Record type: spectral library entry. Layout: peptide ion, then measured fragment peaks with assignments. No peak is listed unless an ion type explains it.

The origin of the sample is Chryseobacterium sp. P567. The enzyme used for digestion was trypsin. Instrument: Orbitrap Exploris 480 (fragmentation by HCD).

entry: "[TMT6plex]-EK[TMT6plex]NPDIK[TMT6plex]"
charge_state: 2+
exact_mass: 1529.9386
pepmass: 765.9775
m_z: [230.170, 331.217, 359.213, 376.276, 472.307, 489.360, 521.800, 578.343, 586.874, 604.386, 684.388, 688.477, 701.439, 716.471, 756.970, 757.464, 798.454, 802.520, 815.482, 830.512, 927.567, 1042.592, 1127.684, 1155.677, 1172.737]
relInt: [0.613, 0.036, 0.108, 0.324, 0.025, 0.949, 0.333, 0.051, 0.237, 0.039, 0.042, 0.075, 0.403, 0.180, 0.124, 0.148, 0.034, 0.079, 0.137, 0.402, 0.037, 1.000, 0.023, 0.156, 0.083]
assignment: ["cleaved tag", "a1", "b1", "y1", "internal K[TMT6plex]N", "y2", "b5++", "b6++", "y6++", "y3", "internal K[TMT6plex]NPD", "a2", "y4", "b2", "precursor-H2O++", "precursor-NH3++", "y5-NH3", "a3", "y5", "b3", "b4", "b5", "a6", "b6", "y6"]
ID confidence: very strong, 99%